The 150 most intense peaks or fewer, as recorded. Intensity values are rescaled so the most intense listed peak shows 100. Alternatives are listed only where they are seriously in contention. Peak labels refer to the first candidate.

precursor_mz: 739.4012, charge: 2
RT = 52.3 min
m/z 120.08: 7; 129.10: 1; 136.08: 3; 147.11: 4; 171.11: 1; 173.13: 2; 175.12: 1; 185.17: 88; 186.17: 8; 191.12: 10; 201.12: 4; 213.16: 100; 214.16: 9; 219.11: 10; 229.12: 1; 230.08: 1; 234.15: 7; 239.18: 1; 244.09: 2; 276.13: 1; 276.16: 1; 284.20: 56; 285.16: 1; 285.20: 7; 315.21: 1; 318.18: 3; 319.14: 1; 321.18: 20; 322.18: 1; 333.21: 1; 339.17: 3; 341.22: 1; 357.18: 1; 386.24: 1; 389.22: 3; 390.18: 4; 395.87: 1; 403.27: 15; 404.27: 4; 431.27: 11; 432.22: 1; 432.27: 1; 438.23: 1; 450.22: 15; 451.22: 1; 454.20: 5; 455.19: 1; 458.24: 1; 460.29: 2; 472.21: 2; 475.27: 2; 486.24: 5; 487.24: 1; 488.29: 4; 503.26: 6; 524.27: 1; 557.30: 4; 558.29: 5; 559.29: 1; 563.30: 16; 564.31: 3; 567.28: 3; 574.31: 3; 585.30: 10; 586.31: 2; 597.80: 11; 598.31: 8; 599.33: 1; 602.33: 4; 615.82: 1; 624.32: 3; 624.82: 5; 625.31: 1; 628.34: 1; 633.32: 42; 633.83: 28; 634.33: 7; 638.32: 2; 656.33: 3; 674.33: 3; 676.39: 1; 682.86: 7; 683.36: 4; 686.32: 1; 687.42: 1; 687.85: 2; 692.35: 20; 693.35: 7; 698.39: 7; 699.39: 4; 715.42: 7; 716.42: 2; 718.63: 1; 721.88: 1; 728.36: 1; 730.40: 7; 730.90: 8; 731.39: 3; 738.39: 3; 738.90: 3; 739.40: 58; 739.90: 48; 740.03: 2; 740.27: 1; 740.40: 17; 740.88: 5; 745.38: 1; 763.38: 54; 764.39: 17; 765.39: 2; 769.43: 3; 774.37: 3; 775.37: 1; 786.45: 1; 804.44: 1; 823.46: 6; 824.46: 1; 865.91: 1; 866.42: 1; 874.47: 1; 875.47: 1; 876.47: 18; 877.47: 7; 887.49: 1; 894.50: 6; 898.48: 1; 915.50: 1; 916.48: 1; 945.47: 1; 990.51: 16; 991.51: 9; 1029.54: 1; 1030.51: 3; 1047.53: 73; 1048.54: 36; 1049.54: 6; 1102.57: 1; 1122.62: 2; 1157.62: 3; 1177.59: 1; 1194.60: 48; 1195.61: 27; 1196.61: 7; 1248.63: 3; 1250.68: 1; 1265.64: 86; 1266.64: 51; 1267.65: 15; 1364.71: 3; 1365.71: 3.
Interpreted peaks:
y(1): 147.11
y(2): 234.15
y(3): 321.18
y(4): 450.22
y(5): 563.30
y(6): 692.35
y(7): 763.38
y(8): 876.47
y(9): 990.51
y(10): 1047.53
y(10)^2+: 524.27
y(11): 1194.60
y(11)^2+: 597.80
y(12): 1265.64
y(12)^2+: 633.32
y(13): 1364.71
y(13)^2+: 682.86
b(2): 213.16
b(3): 284.20
b(4): 431.27
b(5): 488.29
b(6): 602.33
b(7): 715.42
b(8): 786.45
b(9): 915.50
b(11): 1157.62
y(1)-H2O: 129.10
y(6)-H2O: 674.33
y(7)-H2O: 745.38
y(10)-NH3: 1030.51
y(12)-H2O^2+: 624.32
b(6)-NH3: 585.30
b(7)-NH3: 698.39
b(8)-NH3: 769.43
a(2): 185.17
a(4): 403.27
a(5): 460.29
a(7): 687.42
precursor-H2O^2+: 730.40
precursor^2+: 739.40
internal VA: 171.11
internal AF-CO: 191.12
internal AF: 219.11
internal GNL: 285.16
internal VAF: 318.18
internal FGN: 319.14
internal AFGN: 390.18
imm(F): 120.08
a(2) iso1: 186.17
b(2) iso1: 214.16
b(3) iso1: 285.20
y(3) iso1: 322.18
a(4) iso1: 404.27
b(4) iso1: 432.27
y(4) iso1: 451.22
y(5) iso1: 564.31
b(6)-NH3 iso1: 586.31
y(11)^2+ iso1: 598.31
y(12)^2+ iso1: 633.83
y(12)^2+ iso2: 634.33
y(13)^2+ iso1: 683.36
y(6) iso1: 693.35
b(7)-NH3 iso1: 699.39
b(7) iso1: 716.42
precursor-H2O^2+ iso1: 730.90
precursor^2+ iso1: 739.90
precursor^2+ iso2: 740.40
y(7) iso1: 764.39
y(7) iso2: 765.39
y(8) iso1: 877.47
y(9) iso1: 991.51
y(10) iso1: 1048.54
y(10) iso2: 1049.54
y(11) iso1: 1195.61
y(11) iso2: 1196.61
y(12) iso1: 1266.64
y(12) iso2: 1267.65
y(13) iso1: 1365.71
Rank 1: LVAFGNLAELESSK, probability 99%
Mods: none | Calculated monoisotopic mass: 1476.7824 Da | Error: +3.7 ppm | Cleavages seen: 13 of 13 | Species: Homo sapiens | Order not fixed by the main ion series: none

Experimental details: Sample from Homo sapiens. Frag. method: HCD.